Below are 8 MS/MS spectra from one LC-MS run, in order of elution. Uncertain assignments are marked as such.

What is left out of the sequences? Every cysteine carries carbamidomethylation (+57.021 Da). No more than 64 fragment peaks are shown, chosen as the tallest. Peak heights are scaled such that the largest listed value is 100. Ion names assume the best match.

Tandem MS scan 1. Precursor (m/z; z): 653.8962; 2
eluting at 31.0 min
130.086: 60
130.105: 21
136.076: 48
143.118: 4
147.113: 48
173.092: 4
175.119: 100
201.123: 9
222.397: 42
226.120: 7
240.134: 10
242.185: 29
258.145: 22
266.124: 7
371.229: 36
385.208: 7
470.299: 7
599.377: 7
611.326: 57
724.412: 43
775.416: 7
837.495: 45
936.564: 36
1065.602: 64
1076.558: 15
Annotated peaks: [(147.11, "y(1)"), (611.33, "y(5)"), (724.41, "y(6)"), (837.50, "y(7)"), (936.56, "y(8)"), (1065.60, "y(9)"), (242.19, "b(2)"), (371.23, "b(3)"), (470.30, "b(4)"), (130.09, "y(1)-NH3"), (201.12, "y(2)-NH3"), (258.15, "internal-KQ(deam)"), (266.12, "internal-HQ")]
Peptide: LKQ(deam)VLLHQQAK
Conf.: 99%
Other possibilities: -
Cleavages seen: 6 of 10
From protein: Lactotransferrin (LTF, P02788)

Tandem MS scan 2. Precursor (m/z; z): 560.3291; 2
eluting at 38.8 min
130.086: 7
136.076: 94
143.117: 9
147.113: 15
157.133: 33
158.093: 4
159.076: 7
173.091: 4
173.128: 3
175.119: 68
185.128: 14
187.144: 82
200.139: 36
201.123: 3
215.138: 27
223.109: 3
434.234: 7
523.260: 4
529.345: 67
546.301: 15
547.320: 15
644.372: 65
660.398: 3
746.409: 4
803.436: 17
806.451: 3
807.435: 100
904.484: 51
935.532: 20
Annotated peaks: [(175.12, "y(1)"), (529.35, "y(4)"), (644.37, "y(5)"), (807.44, "y(6)"), (935.53, "y(7)"), (185.13, "b(2)"), (158.09, "y(1)-NH3"), (157.13, "a(2)"), (200.14, "internal-AK"), (136.08, "imm. Y")]
Peptide: IAKYN(deam)QLLR
Conf.: 99%
Other possibilities: -
Cleavages seen: 5 of 8

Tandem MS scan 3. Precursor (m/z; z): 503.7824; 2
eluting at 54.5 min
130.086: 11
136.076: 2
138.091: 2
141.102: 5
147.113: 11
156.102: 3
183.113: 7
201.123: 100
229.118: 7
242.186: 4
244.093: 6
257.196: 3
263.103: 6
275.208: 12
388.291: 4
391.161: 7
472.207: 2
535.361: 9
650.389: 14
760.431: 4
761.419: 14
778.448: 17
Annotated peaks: [(147.11, "y(1)"), (275.21, "y(2)"), (388.29, "y(3)"), (535.36, "y(4)"), (650.39, "y(5)"), (778.45, "y(6)"), (229.12, "b(2)"), (472.21, "b(4)"), (130.09, "y(1)-NH3"), (257.20, "y(2)-H2O"), (761.42, "y(6)-NH3"), (201.12, "a(2)"), (242.19, "internal-LK"), (244.09, "internal-QN(deam)"), (263.10, "internal-N(deam)F"), (391.16, "internal-QN(deam)F")]
Peptide: DLQN(deam)FLKK
Conf.: 99%
Other possibilities: -
Cleavages seen: 6 of 7
From protein: Protein S100-A9 (S100A9, P06702)

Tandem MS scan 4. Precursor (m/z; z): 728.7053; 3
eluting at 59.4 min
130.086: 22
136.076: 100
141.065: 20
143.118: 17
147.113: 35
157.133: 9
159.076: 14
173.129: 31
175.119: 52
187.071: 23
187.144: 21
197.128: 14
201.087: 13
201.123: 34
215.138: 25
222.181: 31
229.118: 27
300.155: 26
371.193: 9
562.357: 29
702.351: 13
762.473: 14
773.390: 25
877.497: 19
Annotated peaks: [(147.11, "y(1)"), (562.36, "y(5)"), (762.47, "y(7)"), (877.50, "y(8)"), (187.07, "b(2)"), (300.16, "b(3)"), (371.19, "b(4)"), (130.09, "y(1)-NH3"), (159.08, "a(2)"), (173.13, "internal-SI-CO"), (201.12, "internal-SI"), (229.12, "internal-DL"), (136.08, "imm. Y")]
Peptide: ADLAKYICENQDSISSKLK as its M+1 isotope
Conf.: 90%
Other possibilities: -
Cleavages seen: 7 of 18
From protein: Albumin (ALB, P02768)

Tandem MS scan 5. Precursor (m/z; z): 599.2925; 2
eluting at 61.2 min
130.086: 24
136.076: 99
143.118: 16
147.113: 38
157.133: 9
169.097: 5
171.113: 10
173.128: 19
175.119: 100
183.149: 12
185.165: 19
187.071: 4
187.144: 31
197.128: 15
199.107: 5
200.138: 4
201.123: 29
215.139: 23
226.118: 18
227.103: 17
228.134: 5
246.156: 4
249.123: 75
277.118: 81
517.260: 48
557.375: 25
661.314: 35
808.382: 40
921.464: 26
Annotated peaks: [(147.11, "y(1)"), (517.26, "y(5)"), (661.31, "y(7)"), (808.38, "y(8)"), (921.46, "y(9)"), (277.12, "b(2)"), (130.09, "y(1)-NH3"), (249.12, "a(2)"), (187.07, "internal-GQ(deam)")]
Peptide: FQ(deam)LFGSPSGQ(deam)K
Conf.: 99%
Other possibilities: -
Cleavages seen: 5 of 10
From protein: Lactotransferrin (LTF, P02788)

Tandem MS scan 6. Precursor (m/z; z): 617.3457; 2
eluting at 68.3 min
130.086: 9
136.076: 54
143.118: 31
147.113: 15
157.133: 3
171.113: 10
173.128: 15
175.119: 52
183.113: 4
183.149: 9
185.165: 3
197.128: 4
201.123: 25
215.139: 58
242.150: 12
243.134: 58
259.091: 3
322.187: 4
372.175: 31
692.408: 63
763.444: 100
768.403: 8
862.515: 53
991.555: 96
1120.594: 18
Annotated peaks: [(175.12, "y(1)"), (322.19, "y(2)"), (692.41, "y(6)"), (763.44, "y(7)"), (862.52, "y(8)"), (991.56, "y(9)"), (1120.59, "y(10)"), (243.13, "b(2)"), (372.18, "b(3)"), (215.14, "a(2)"), (143.12, "internal-VA-CO"), (171.11, "internal-VA"), (173.13, "internal-SL-CO"), (183.11, "internal-SL-H2O"), (201.12, "internal-SL"), (259.09, "internal-Q(deam)E")]
Peptide: IQ(deam)EVAGSLIFR
Conf.: 99%
Other possibilities: -
Cleavages seen: 7 of 10
From protein: Resistin (RETN, Q9HD89)

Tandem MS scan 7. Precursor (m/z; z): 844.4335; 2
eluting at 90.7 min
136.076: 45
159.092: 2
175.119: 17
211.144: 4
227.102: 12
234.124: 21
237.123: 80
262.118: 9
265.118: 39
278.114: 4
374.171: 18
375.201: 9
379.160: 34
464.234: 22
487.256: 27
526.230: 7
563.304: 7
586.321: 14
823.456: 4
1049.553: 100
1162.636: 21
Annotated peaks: [(464.23, "y(4)"), (563.30, "y(5)"), (823.46, "y(7)"), (1049.55, "y(9)"), (1162.64, "y(10)"), (265.12, "b(2)"), (379.16, "b(3)"), (526.23, "b(4)"), (237.12, "a(2)"), (211.14, "internal-LP"), (227.10, "internal-PE"), (234.12, "internal-NF-CO"), (262.12, "internal-NF"), (278.11, "internal-YN"), (374.17, "internal-PEF"), (375.20, "internal-NFL"), (487.26, "internal-FLPE"), (586.32, "internal-PEFLV"), (136.08, "imm. Y")]
Peptide: TYNFLPEFLVSTQ(deam)K
Conf.: 95%
Other possibilities: -
Cleavages seen: 7 of 13
From protein: Leukocyte elastase inhibitor (SERPINB1, P30740)

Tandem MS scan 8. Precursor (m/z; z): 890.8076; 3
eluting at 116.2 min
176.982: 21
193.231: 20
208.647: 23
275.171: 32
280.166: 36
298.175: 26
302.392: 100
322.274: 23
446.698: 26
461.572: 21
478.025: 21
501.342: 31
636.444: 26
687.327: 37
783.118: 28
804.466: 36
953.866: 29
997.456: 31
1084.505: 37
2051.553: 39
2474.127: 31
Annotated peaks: [(275.17, "y(3)"), (501.34, "y(5)"), (804.47, "y(8)"), (687.33, "b(6)"), (997.46, "b(8)"), (1084.51, "b(9)"), (280.17, "internal-SPI-H2O"), (298.18, "internal-SPI")]
Peptide: SKEN(deam)NIFYSPISITSALGM(ox)VLLGAK
Conf.: 50%
Other possibilities: SKENN(deam)IFYSPISITSALGM(ox)VLLGAK (35%); anything else (15%)
Localization is not certain.

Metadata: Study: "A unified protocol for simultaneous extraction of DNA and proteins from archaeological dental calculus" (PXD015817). Source organism: Homo sapiens. Cleaved with trypsin. Which instrument? Q Exactive.